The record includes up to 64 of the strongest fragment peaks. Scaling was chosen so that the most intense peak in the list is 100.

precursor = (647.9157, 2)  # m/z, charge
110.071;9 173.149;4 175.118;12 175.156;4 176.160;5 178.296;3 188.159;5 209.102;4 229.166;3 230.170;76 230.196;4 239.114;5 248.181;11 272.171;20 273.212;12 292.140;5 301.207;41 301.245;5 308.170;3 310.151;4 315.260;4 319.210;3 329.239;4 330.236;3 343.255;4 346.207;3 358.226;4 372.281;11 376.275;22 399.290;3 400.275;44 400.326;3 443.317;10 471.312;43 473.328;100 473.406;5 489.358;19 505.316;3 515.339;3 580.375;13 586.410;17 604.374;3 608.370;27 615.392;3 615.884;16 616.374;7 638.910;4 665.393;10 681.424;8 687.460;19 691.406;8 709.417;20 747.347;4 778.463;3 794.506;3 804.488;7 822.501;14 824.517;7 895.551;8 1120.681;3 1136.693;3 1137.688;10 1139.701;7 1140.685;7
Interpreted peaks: 110.071 [Imm-H] | 209.102 [int(AH)] | 230.170 [tag ion] | 239.114 [int(HT)] | 273.212 [a1] | 292.140 [int(AHT-H2O)] | 301.207 [b1] | 308.170 [int(VAH)] | 310.151 [int(AHT)] | 346.207 [b5-H2O^2+] | 372.281 [a2] | 376.275 [y1] | 400.275 [b2] | 443.317 [a3] | 471.312 [b3] | 473.328 [y2] | 580.375 [a4] | 586.410 [y3] | 608.370 [b4] | 638.910 [precursor-H2O^2+] | 681.424 [a5] | 687.460 [y4] | 691.406 [b5-H2O] | 709.417 [b5] | 794.506 [a6] | 804.488 [b6-H2O] | 822.501 [b6] | 824.517 [y5] | 895.551 [y6]
Best hit: [+229.1629]-AVAHTLPK[+229.1629] (99%)
Molecular formula: C54[13C]8H105N13[15N]2O14 | Calculated mass: 1293.8175 Da | Precursor error: -0.5 ppm | Backbone bonds with an ion: 7 of 7 | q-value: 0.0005 | Order taken from the database: none

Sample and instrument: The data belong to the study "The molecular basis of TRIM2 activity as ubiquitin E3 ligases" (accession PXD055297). Species in the dataset: Homo sapiens and Mus musculus. Proteins were digested with trypsin. The method of fragmentation was HCD.